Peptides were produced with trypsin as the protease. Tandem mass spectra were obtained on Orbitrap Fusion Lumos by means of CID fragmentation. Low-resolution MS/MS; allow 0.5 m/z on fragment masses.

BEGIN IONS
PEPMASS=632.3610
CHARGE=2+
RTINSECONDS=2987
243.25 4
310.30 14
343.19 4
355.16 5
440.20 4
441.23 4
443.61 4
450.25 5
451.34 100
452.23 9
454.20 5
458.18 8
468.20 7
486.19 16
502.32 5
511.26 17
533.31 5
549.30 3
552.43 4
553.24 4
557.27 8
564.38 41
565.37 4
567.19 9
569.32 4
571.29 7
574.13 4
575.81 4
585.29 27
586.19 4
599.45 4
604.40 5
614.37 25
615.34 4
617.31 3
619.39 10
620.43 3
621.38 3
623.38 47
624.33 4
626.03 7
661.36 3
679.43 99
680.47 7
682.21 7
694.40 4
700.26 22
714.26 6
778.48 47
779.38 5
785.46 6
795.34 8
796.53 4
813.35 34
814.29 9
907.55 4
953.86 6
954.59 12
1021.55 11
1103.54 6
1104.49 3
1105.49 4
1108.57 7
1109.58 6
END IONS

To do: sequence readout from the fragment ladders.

The neutral mass is 1262.707 Da for the 2+ precursor at m/z 632.3610.

y ladder, starting at 19.018 for water plus a proton, read from the C-terminus:
y1 451.34: +432.32 = K(+304.21)
y2 564.38: +113.04 = L/I
y3 679.43: +115.05 = D
y4 778.48: +99.05 = V
y5 907.55: +129.07 = E
y 1021.55: +114.00 = maybe N, or G + G
Whole peptide (MH+) minus the last y ion: 242.16 = tentatively E + L/I, or N + Q, order unknown

The b ions, taken from the N-terminus, build up from a proton (1.007):
b2 243.25: +242.24 = tentatively E + L/I, or N + Q, order unknown
b 486.19: +242.94 = tentatively D + Q, or E + N, or G + W, or R + S, order unknown
b 585.29: +99.10 = V
b 700.26: +114.97 = D
b 813.35: +113.09 = L/I
Last b ion to MH+ minus water: 432.35 = K(+304.21)

Sequence with mass gaps: [242.24 Da][114.00 Da]EVDLK(tmtpro). Read L as L or I.

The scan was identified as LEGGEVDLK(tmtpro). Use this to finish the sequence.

Gap 242.24 -> LE (242.127)
Gap 114.00 -> GG (114.043)
The peptide's calculated mass is 1262.704 Da.

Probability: 99%
What each peak is:
  451.34 y1
  679.43 y3
  778.48 y4
  623.38 prec-18(2+)
  564.38 y2
  813.35 b8
  585.29 b6
  700.26 b7
  511.26 y7(2+)
  486.19 b5
  1021.55 y7
  452.23 y1 isotope
  567.19 b6-18
  814.29 b8 isotope
  795.34 b8-18
  458.18 a5
  557.27 a6
  682.21 b7-18
  468.20 b5-18
  680.47 y3 isotope
  779.38 y4 isotope
  575.81 y8(2+)
  586.19 b6 isotope
  796.53 b8-18 isotope
  907.55 y5
  565.37 y2 isotope
  243.25 b2
  661.36 y3-18